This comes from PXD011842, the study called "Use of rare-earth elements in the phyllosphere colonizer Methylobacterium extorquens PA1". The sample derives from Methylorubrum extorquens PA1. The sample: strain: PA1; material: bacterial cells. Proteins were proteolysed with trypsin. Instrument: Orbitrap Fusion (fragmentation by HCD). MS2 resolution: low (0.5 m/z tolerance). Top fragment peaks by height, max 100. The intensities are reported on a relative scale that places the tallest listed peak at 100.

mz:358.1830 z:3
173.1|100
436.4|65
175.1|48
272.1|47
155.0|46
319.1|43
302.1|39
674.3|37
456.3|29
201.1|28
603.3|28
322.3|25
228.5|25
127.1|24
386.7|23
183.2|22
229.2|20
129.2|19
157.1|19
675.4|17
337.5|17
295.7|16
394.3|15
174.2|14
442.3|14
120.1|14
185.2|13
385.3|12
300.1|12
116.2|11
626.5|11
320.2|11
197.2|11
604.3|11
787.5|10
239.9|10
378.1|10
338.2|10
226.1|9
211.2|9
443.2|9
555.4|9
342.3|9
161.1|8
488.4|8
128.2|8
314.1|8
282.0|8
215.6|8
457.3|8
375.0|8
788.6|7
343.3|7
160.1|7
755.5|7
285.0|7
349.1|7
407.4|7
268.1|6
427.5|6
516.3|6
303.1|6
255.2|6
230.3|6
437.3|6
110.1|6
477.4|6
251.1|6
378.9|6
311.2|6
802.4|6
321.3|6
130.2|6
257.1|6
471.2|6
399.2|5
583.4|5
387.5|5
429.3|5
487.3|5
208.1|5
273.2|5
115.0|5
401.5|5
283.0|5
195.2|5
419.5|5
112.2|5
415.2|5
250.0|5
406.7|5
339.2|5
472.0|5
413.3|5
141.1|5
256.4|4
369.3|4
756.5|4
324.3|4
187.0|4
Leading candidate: MGPLAFHGSR (very high)
PTMs: none; Formula: C47H73N15O12S; Monoisotopic mass: 1071.5284 Da; Mass error: -1.1 ppm; Share of listed intensity explained: 29%; Cleavages seen: 8 of 9; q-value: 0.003; Residues the ladder does not order: G8-S9
Annotated peaks:
m/z 110.1: H immonium
m/z 120.1: F immonium
m/z 157.1: y1-H2O
m/z 161.1: a2
m/z 175.1: y1
m/z 268.1: b3-H2O
m/z 295.7: y8+++
m/z 300.1: b6-H2O++
m/z 302.1: y5++
m/z 319.1: y3
m/z 394.3: y7++
m/z 399.2: b4
m/z 456.3: y4
m/z 457.3: y4 isotope
m/z 471.2: y9++
m/z 603.3: y5
m/z 604.3: y5 isotope
m/z 674.3: y6
m/z 675.4: y6 isotope
m/z 787.5: y7